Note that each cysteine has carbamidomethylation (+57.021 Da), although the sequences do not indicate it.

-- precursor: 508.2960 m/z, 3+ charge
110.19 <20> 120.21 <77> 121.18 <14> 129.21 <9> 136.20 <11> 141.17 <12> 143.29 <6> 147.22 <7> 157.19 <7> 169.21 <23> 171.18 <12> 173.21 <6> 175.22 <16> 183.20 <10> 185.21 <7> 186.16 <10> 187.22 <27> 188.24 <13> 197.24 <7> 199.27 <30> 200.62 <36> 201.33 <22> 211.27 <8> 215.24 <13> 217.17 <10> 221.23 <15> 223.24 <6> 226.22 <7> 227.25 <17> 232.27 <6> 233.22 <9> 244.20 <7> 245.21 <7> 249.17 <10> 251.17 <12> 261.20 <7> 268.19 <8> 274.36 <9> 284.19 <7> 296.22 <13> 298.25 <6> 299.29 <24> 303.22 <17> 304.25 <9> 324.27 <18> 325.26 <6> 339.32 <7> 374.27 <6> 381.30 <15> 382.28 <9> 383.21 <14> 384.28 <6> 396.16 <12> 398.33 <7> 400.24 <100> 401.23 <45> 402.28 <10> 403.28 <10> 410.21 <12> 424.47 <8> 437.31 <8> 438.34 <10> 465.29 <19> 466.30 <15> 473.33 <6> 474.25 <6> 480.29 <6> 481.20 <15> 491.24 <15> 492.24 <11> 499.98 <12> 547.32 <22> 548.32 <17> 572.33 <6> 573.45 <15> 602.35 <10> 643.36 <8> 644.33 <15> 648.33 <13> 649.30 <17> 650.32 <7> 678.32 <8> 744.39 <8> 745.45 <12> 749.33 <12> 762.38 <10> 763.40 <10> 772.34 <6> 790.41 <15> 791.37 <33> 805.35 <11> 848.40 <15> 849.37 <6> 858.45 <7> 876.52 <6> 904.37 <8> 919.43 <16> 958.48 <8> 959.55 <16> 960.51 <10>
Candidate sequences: {"TLLHPLSLTFPAGR": 0.99}
PTMs: none | Monoisotopic mass: 1521.8667 Da | Precursor error: -0.4 ppm | Explained intensity: 33% | Bonds covered: 11 of 13 | Precursor neutral mass: 1521.866 Da
Annotated peaks: {"400.24": "y4", "120.21": "imm(F)", "200.62": "y4^2", "547.32": "y5", "110.19": "imm(H)", "465.29": "b4", "303.22": "y3", "175.22": "y1", "848.40": "y8", "481.20": "y9^2", "381.30": "y7^2", "383.21": "y4-NH3", "648.33": "y6", "215.24": "b2", "762.38": "b7", "438.34": "b8^2", "274.36": "y5^2", "233.22": "b4^2", "197.24": "b2-H2O", "157.19": "y1-H2O", "849.37": "y8+i", "232.27": "y2"}

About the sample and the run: Sample from Salmonella phage SPN3US. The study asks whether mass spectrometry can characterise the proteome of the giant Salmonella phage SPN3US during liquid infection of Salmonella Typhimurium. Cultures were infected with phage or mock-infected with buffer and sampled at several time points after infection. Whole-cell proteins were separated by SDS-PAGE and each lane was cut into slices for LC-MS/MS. The sample: material: cells; medium: M9CA medium with glucose. Cleaved with trypsin. Instrument used: Orbitrap Fusion Lumos. Fragment tolerance: 0.5 m/z.